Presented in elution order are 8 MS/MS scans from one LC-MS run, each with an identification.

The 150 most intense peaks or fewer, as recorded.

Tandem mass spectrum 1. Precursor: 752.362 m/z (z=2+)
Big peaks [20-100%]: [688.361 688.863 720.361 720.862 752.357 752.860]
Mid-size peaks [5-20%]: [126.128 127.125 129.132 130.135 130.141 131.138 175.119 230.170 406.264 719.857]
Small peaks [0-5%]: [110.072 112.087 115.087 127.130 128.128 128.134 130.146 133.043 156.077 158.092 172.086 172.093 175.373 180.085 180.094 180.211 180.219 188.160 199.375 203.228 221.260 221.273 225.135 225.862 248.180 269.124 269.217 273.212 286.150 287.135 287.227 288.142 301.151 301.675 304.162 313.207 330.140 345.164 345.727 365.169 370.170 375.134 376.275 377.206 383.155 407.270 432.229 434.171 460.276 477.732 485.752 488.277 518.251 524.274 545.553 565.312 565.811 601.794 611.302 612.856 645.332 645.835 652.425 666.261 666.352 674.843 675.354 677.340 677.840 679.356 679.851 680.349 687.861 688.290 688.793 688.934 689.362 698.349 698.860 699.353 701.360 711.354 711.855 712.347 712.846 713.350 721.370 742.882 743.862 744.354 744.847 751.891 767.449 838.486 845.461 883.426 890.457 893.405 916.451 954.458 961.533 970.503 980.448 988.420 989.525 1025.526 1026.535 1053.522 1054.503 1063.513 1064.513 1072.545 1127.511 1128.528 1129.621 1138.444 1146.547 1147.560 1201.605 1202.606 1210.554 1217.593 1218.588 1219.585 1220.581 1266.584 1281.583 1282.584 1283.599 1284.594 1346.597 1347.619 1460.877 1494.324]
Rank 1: [TMT6plex]-M[Oxidation]FSQNTVM[Oxidation]ER
ID confidence: strong, 90%
Matched intensity: 52% | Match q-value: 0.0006 | Order not fixed by the main ion series: Q4-T6
Peak annotations: y1 at 175.119, y2 at 304.162, y8 at 980.448, y9 at 1127.511, b1 at 377.206, b2 at 524.274, b3 at 611.302, b6 at 954.458, b7 at 1053.522, y1-NH3 at 158.092, y2-H2O at 286.150, y2-NH3 at 287.135, y3-NH3 at 434.171, y6-CH4SO at 701.360, y8-CH4SO at 916.451, y9-CH4SO at 1063.513, b2-CH4SO at 460.276, b6-CH4SO at 890.457, b7-CH4SO at 989.525, a7 at 1025.526, prec-CH4SO 2+ at 720.361, prec 2+ at 752.357, R-NH3 immonium at 112.087, tag ion at 230.170, reporter at 126.128, reporter at 127.125, reporter at 127.130, reporter at 128.128, reporter at 128.134, reporter at 129.132, reporter at 130.135, reporter at 130.141, reporter at 130.146, reporter at 131.138, prec-CH4SO 2+ isotope at 720.862, prec 2+ isotope at 752.860, a7 isotope at 1026.535, y9-CH4SO isotope at 1064.513

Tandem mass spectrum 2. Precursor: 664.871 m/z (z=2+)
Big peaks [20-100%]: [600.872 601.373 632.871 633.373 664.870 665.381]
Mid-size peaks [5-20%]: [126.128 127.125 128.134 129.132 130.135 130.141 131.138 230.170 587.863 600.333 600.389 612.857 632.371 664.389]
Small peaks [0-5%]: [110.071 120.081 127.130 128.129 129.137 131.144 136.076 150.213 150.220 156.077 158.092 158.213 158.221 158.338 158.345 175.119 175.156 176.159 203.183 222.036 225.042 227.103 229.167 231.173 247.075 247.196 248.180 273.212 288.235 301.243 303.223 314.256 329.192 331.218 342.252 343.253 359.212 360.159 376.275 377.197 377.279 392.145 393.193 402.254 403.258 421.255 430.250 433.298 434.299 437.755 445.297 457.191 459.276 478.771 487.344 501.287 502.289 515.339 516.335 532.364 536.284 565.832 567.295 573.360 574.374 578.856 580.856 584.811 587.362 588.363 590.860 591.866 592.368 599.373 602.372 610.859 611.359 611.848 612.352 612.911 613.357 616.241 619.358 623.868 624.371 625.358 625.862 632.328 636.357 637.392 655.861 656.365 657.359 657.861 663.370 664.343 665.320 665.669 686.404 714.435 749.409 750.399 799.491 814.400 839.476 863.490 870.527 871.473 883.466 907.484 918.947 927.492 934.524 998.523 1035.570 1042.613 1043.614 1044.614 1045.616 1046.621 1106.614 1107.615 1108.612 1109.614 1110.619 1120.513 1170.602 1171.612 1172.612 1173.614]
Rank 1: [TMT6plex]-TALSM[Oxidation]M[Oxidation]GK[TMT6plex]
ID confidence: strong, 90%
Matched intensity: 50% | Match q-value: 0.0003 | Order not fixed by the main ion series: S4-M5
Peak annotations: y1 at 376.275, y2 at 433.298, y5 at 814.400, y7 at 998.523, b1 at 331.218, b2 at 402.254, b3 at 515.339, b5 at 749.409, y3-CH4SO at 516.335, y4-CH4SO at 663.370, y5-CH4SO at 750.399, y6-CH4SO at 863.490, y7-CH4SO at 934.524, a1 at 303.223, a3 at 487.344, prec-CH4SO 2+ at 632.871, prec-H2O 2+ at 655.861, prec 2+ at 664.870, tag ion at 230.170, reporter at 126.128, reporter at 127.125, reporter at 127.130, reporter at 128.129, reporter at 128.134, reporter at 129.132, reporter at 129.137, reporter at 130.135, reporter at 130.141, reporter at 131.138, reporter at 131.144, tag ion isotope at 231.173, y1 isotope at 377.279, b2 isotope at 403.258, y2 isotope at 434.299, prec-CH4SO 2+ isotope at 633.373, prec-H2O 2+ isotope at 656.365

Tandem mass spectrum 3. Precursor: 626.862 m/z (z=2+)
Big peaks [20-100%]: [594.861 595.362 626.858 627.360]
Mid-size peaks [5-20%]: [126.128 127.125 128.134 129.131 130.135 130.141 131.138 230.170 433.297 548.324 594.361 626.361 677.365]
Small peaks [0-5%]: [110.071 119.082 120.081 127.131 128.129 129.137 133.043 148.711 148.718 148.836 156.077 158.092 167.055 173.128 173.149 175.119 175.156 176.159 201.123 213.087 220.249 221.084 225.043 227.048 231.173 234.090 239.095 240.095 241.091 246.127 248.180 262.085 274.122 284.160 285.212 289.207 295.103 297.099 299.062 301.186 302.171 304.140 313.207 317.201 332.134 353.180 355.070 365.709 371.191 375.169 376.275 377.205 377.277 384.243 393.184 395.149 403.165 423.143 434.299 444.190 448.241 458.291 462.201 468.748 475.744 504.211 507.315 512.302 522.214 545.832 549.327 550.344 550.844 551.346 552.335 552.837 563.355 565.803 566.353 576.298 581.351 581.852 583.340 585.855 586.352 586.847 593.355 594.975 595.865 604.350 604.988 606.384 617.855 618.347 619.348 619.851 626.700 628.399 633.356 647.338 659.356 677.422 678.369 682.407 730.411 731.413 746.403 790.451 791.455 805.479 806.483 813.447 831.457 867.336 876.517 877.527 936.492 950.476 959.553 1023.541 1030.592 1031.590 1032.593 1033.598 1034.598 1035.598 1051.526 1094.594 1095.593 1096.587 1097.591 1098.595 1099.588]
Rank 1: [TMT6plex]-M[Oxidation]AQAVMK[TMT6plex]
ID confidence: strong, 90%
Matched intensity: 68% | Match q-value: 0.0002 | Order not fixed by the main ion series: none
Peak annotations: y1 at 376.275, y2 at 507.315, y3 at 606.384, y4 at 677.422, y5 at 805.479, y6 at 876.517, b1 at 377.205, b2 at 448.241, b3 at 576.298, b4 at 647.338, b5 at 746.403, b2-CH4SO at 384.243, b3-CH4SO at 512.302, b4-CH4SO at 583.340, b5-CH4SO at 682.407, b6-CH4SO at 813.447, prec-CH4SO 2+ at 594.861, prec-H2O 2+ at 617.855, prec-NH3 2+ at 618.347, prec 2+ at 626.858, tag ion at 230.170, reporter at 126.128, reporter at 127.125, reporter at 127.131, reporter at 128.129, reporter at 128.134, reporter at 129.131, reporter at 129.137, reporter at 130.135, reporter at 130.141, reporter at 131.138, tag ion isotope at 231.173, y1 isotope at 377.277, prec-CH4SO 2+ isotope at 595.362, prec-CH4SO 2+ 2nd isotope at 595.865, prec 2+ isotope at 627.360, y5 isotope at 806.483, y6 isotope at 877.527

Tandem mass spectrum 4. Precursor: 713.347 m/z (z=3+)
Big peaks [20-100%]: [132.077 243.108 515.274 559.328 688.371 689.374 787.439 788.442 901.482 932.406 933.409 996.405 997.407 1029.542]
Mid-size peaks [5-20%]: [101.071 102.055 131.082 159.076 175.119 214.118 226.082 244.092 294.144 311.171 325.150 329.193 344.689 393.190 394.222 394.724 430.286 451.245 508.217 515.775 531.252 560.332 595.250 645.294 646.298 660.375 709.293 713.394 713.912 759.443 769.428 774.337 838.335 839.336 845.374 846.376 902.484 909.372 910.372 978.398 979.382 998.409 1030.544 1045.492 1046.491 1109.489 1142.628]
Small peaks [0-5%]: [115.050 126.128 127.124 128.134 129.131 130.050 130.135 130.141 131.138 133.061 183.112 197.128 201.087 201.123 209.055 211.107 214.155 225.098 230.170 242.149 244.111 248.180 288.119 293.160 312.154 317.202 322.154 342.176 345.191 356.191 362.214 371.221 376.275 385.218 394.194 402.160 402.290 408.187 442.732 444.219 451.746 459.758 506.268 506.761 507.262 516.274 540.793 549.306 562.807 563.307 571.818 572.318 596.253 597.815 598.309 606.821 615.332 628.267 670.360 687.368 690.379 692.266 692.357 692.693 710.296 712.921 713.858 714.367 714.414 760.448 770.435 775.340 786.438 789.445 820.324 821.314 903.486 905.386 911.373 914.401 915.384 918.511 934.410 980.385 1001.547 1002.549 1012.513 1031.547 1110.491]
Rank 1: [TMT6plex]-SIEEVNQISAENSDAM[Oxidation]R
ID confidence: very strong, 99%
Matched intensity: 77% | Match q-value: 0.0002 | Order not fixed by the main ion series: none
Peak annotations: y1 at 175.119, y2 at 322.154, y3 at 393.190, y4 at 508.217, y5 at 595.250, y6 at 709.293, y7 at 838.335, y8 at 909.372, y9 at 996.405, y10 at 1109.489, b1 at 317.202, b2 at 430.286, b3 at 559.328, b4 at 688.371, b5 at 787.439, b6 at 901.482, b7 at 1029.542, b8 at 1142.628, y3-CH4SO at 329.193, y4-CH4SO at 444.219, y5-CH4SO at 531.252, y6-CH4SO at 645.294, y6-NH3 at 692.266, y7-CH4SO at 774.337, y7-H2O at 820.324, y7-NH3 at 821.314, y8-CH4SO at 845.374, y9-CH4SO at 932.406, y9-H2O at 978.398, y9-NH3 at 979.382, y10-CH4SO at 1045.492, b4-H2O at 670.360, b5-H2O at 769.428, b7-NH3 at 1012.513, a2 at 402.290, a4 at 660.375, a5 at 759.443, a7 at 1001.547, internal-SA-CO at 131.082, internal-SA at 159.076, internal-IS-H2O at 183.112, internal-AE at 201.087, internal-IS at 201.123, internal-VN at 214.118, internal-QI-CO at 214.155, internal-EN-H2O at 226.082, internal-QI at 242.149, internal-NQ at 243.108, internal-EN at 244.092, internal-SAE at 288.119, internal-VNQ at 342.176, internal-NQI at 356.191, internal-SAEN at 402.160, Q immonium at 101.071, E immonium at 102.055, tag ion at 230.170, reporter at 126.128, reporter at 127.124, reporter at 128.134, reporter at 129.131, reporter at 130.135, reporter at 130.141, reporter at 131.138, internal-NQ isotope at 244.111, y3 isotope at 394.194, b3 isotope at 560.332, y5 isotope at 596.253, y6-CH4SO isotope at 646.298, b4 isotope at 689.374, b4 2nd isotope at 690.379, y6 isotope at 710.296, a5 isotope at 760.448, b5-H2O isotope at 770.435, y7-CH4SO isotope at 775.340, b5 isotope at 788.442, b5 2nd isotope at 789.445, y7 isotope at 839.336, y8-CH4SO isotope at 846.376, b6 isotope at 902.484, b6 2nd isotope at 903.486, y8 isotope at 910.372, y8 2nd isotope at 911.373, y9-CH4SO isotope at 933.409, y9-CH4SO 2nd isotope at 934.410, y9-NH3 isotope at 980.385, y9 isotope at 997.407, y9 2nd isotope at 998.409, a7 isotope at 1002.549, b7 isotope at 1030.544, b7 2nd isotope at 1031.547, y10-CH4SO isotope at 1046.491, y10 isotope at 1110.491

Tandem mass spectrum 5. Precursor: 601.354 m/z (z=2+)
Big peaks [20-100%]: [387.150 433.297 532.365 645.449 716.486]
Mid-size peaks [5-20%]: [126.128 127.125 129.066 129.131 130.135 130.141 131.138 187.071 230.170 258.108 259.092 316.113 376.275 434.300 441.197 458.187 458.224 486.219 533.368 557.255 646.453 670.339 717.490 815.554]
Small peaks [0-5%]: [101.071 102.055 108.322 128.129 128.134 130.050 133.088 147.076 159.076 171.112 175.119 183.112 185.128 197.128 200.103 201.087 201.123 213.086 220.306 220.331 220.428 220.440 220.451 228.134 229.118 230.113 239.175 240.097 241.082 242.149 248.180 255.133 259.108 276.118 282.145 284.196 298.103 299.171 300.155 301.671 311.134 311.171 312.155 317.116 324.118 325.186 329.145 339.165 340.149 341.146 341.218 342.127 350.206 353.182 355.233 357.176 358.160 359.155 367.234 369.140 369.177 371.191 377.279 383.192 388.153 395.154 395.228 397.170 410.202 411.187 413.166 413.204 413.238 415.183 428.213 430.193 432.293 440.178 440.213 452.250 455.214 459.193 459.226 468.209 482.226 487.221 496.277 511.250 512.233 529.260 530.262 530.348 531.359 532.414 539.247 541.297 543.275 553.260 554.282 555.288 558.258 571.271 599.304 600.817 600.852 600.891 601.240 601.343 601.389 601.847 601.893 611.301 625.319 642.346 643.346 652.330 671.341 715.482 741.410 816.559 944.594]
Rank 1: [Acetyl]-SADAAIAAIK[TMT6plex]
ID confidence: strong, 90%
Matched intensity: 23% | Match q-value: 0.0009 | Order not fixed by the main ion series: S1-A2, A7-I9
Peak annotations: y1 at 376.275, y6 at 815.554, b2 at 201.087, b3 at 316.113, b4 at 387.150, b5 at 458.187, b6 at 571.271, b3-H2O at 298.103, b4-H2O at 369.140, b5-H2O at 440.178, b6-H2O at 553.260, a1 at 102.055, a4 at 359.155, a5 at 430.193, a6 at 543.275, tag ion at 230.170, reporter at 126.128, reporter at 127.125, reporter at 128.129, reporter at 128.134, reporter at 129.131, reporter at 130.135, reporter at 130.141, reporter at 131.138, b3 isotope at 317.116, y1 isotope at 377.279, b4 isotope at 388.153, b5 isotope at 459.193, y6 isotope at 816.559

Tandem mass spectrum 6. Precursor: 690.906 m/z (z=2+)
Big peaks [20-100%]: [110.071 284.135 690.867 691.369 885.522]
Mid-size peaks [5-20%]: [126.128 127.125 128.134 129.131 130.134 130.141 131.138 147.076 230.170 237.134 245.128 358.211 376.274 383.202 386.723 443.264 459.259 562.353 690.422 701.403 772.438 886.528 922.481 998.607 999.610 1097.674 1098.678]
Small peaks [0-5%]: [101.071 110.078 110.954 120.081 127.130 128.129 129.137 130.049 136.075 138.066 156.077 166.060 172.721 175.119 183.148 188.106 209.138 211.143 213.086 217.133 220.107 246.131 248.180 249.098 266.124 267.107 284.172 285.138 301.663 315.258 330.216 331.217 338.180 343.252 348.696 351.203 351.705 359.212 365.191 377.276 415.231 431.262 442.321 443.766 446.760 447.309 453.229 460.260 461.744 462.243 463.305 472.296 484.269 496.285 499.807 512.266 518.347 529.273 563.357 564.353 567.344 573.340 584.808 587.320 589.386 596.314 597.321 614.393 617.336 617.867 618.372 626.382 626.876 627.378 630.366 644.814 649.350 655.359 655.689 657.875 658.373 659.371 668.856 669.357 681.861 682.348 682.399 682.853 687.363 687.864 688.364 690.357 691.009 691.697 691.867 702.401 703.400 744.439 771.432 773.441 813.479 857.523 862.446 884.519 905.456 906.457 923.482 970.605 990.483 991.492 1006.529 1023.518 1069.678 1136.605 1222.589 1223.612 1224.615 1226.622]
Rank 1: [TMT6plex]-ELTGAALLVHQ
ID confidence: strong, 90%
Lower-ranked matches: [TMT6plex]-LETGAALLVHQ [very weak, 5%]
These differ by one swap of neighbours.
Matched intensity: 43% | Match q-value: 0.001 | Order not fixed by the main ion series: E1-L2
Peak annotations, taking the likeliest candidate: y1 at 147.076, y2 at 284.135, y3 at 383.202, y4 at 496.285, b2 at 472.296, b3 at 573.340, b4 at 630.366, b5 at 701.403, b6 at 772.438, b7 at 885.522, b8 at 998.607, b9 at 1097.674, b10 2+ at 617.867, y2-H2O at 266.124, y2-NH3 at 267.107, y3-H2O at 365.191, a6 at 744.439, a7 at 857.523, a8 at 970.605, a9 at 1069.678, internal-VH-CO at 209.138, internal-VH at 237.134, internal-LLVH at 463.305, Q immonium at 101.071, H immonium at 110.071, tag ion at 230.170, reporter at 126.128, reporter at 127.125, reporter at 127.130, reporter at 128.129, reporter at 128.134, reporter at 129.131, reporter at 129.137, reporter at 130.134, reporter at 130.141, reporter at 131.138, y2 isotope at 285.138, b10 2+ isotope at 618.372, b5 isotope at 702.401, b5 2nd isotope at 703.400, b6 isotope at 773.441, b7 isotope at 886.528, b8 isotope at 999.610, b9 isotope at 1098.678

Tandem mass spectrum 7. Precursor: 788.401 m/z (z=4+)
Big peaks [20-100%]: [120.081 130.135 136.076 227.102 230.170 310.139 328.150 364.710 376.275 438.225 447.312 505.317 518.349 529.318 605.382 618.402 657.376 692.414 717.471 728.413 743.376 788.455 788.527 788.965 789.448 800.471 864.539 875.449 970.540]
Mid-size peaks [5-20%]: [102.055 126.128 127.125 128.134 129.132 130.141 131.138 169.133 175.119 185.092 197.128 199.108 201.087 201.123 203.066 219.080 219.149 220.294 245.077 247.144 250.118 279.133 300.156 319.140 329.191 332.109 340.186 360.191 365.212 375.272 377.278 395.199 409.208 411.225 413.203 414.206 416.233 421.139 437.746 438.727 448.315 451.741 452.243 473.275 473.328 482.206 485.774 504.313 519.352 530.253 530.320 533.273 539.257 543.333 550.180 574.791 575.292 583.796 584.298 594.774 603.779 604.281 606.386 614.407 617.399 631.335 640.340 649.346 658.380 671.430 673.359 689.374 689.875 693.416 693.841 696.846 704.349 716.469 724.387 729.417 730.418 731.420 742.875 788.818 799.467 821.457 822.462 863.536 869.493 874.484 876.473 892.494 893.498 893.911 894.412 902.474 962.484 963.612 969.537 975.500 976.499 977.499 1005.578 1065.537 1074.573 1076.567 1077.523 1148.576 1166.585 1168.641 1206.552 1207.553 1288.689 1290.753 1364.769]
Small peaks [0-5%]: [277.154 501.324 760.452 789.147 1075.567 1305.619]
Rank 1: [TMT6plex]-DALQAM[Oxidation]SDEVGFNYPVYLAESSAAK[TMT6plex]
ID confidence: very strong, 99%
Matched intensity: 38% | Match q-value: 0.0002 | Order not fixed by the main ion series: D1-A2, D8-E9, G11-Y14, P15-V16
Peak annotations: y1 at 376.275, y2 at 447.312, y3 at 518.349, y4 at 605.382, y5 at 692.414, y6 at 821.457, y7 at 892.494, y8 at 1005.578, y9 at 1168.641, y11 at 1364.769, b2 at 416.233, b3 at 529.318, b4 at 657.376, b5 at 728.413, b6 at 875.449, b7 at 962.484, b9 at 1206.552, b10 at 1305.619, y7-H2O at 874.484, y7-H2O 2+ at 437.746, a3 at 501.324, internal-GFN at 319.140, internal-SDE at 332.109, internal-YPV at 360.191, internal-AM[Oxidation]SD at 421.139, internal-PVYL at 473.275, internal-GFNY at 482.206, internal-PVYLAE at 673.359, E immonium at 102.055, F immonium at 120.081, Y immonium at 136.076, tag ion at 230.170, reporter at 126.128, reporter at 127.125, reporter at 128.134, reporter at 129.132, reporter at 130.135, reporter at 130.141, reporter at 131.138, y1 isotope at 377.278, y2 isotope at 448.315, y3 isotope at 519.352, b3 isotope at 530.320, y4 isotope at 606.386, b4 isotope at 658.380, y5 isotope at 693.416, b5 isotope at 729.417, b5 2nd isotope at 730.418, b5 3rd isotope at 731.420, y6 isotope at 822.462, y7 isotope at 893.498, b9 isotope at 1207.553

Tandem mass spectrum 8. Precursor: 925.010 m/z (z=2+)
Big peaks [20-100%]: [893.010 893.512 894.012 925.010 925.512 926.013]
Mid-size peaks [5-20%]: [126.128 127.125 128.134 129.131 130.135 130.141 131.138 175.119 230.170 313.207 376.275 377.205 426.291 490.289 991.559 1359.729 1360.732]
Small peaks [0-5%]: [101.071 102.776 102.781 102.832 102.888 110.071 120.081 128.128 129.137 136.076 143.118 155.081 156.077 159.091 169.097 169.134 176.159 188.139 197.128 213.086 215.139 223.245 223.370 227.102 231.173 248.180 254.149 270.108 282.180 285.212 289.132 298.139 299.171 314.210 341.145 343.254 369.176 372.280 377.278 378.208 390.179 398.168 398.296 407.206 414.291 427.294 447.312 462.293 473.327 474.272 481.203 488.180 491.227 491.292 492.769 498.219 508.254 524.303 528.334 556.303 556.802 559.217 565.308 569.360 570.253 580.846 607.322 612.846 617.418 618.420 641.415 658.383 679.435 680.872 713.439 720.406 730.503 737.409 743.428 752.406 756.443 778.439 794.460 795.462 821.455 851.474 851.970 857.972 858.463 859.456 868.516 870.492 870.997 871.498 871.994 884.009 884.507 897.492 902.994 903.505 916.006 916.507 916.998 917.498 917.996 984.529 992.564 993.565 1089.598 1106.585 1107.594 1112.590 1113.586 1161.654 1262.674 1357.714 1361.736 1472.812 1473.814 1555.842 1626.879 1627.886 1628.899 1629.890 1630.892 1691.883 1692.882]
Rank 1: [TMT6plex]-M[Oxidation]LPGVDGLTIVTTMR
ID confidence: very strong, 99%
Matched intensity: 81% | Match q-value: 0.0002 | Order not fixed by the main ion series: G4-V5, G7-L8, T13-M14
Peak annotations: y1 at 175.119, y3 at 407.206, y4 at 508.254, y5 at 607.322, y6 at 720.406, y7 at 821.455, y9 at 991.559, y10 at 1106.585, y12 at 1262.674, y13 at 1359.729, y14 at 1472.812, b1 at 377.205, b2 at 490.289, b5 at 743.428, b6 at 858.463, y2-NH3 at 289.132, y3-NH3 at 390.179, y4-NH3 at 491.227, b2-CH4SO at 426.291, b5-CH4SO at 679.435, b6-CH4SO at 794.460, a2 at 462.293, prec-CH4SO 2+ at 893.010, prec-H2O 2+ at 916.006, prec 2+ at 925.010, internal-PGV at 254.149, internal-TIV at 314.210, internal-PGVD at 369.176, internal-LTIV at 427.294, tag ion at 230.170, reporter at 126.128, reporter at 127.125, reporter at 128.128, reporter at 128.134, reporter at 129.131, reporter at 129.137, reporter at 130.135, reporter at 130.141, reporter at 131.138, tag ion isotope at 231.173, b1 isotope at 378.208, b2 isotope at 491.292, b6-CH4SO isotope at 795.462, prec-CH4SO 2+ isotope at 893.512, prec-CH4SO 2+ 2nd isotope at 894.012, prec-H2O 2+ isotope at 916.507, prec 2+ isotope at 925.512, prec 2+ 2nd isotope at 926.013, y9 isotope at 992.564, y9 2nd isotope at 993.565, y10 isotope at 1107.594, y13 isotope at 1360.732, y13 2nd isotope at 1361.736, y14 isotope at 1473.814

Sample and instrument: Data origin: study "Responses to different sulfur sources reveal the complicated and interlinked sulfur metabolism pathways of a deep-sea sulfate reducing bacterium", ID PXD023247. Sample organism: Oceanidesulfovibrio marinus. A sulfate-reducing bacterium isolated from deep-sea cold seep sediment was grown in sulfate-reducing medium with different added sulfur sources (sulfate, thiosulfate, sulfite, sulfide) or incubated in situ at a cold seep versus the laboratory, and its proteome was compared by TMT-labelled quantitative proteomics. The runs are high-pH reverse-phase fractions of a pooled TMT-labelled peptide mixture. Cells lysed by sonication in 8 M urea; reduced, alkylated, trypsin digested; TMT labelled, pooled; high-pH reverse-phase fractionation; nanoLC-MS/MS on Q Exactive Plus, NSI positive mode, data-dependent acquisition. The sample: run type: fraction series; strain: CS1; material: cells. Digest: trypsin. Acquired on Q Exactive Plus with HCD.